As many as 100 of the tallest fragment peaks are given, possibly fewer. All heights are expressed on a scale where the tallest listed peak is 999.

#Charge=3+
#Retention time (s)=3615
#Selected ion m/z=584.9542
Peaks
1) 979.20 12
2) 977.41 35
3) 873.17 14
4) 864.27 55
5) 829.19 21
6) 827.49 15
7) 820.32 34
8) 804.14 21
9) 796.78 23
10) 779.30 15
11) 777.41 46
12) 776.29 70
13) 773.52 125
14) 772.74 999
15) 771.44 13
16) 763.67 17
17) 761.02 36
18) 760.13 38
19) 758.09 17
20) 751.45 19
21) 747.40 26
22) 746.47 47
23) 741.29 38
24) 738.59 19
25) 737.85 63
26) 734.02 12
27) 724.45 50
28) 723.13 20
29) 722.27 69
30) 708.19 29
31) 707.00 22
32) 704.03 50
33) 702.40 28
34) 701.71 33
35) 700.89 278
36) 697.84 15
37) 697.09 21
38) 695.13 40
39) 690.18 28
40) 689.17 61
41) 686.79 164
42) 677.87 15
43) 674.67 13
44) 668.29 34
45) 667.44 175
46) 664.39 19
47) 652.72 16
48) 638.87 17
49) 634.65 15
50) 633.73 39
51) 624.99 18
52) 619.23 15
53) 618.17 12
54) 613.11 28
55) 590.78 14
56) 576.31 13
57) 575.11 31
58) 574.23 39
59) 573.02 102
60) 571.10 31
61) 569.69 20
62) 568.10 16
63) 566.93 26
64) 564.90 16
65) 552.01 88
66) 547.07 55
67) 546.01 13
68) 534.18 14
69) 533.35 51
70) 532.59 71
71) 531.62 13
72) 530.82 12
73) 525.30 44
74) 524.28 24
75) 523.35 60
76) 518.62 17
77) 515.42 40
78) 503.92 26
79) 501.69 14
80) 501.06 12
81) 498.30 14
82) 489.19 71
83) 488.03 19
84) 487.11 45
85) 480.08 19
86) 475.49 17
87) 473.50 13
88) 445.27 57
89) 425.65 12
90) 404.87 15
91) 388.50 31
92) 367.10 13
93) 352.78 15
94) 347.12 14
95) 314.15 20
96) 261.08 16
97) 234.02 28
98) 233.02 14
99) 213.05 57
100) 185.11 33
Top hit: IFSENICGLSDSPGVSK
Confidence: secure
PTMs: none | Explained intensity: 13% | Bonds covered: 6 of 16
Interpreted peaks: y2 234.02, y8++ 388.50, y9++ 445.27, y5 487.11, y5 M+1 488.03, b10++ 532.59, y7 689.17, y7 M+1 690.18, y8 776.29, y8 M+1 777.41, y16++ 820.32, b8 864.27, b9 977.41

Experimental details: The protease used was trypsin. The experiment used CID for fragmentation. Fragment m/z values are accurate only to about 0.5.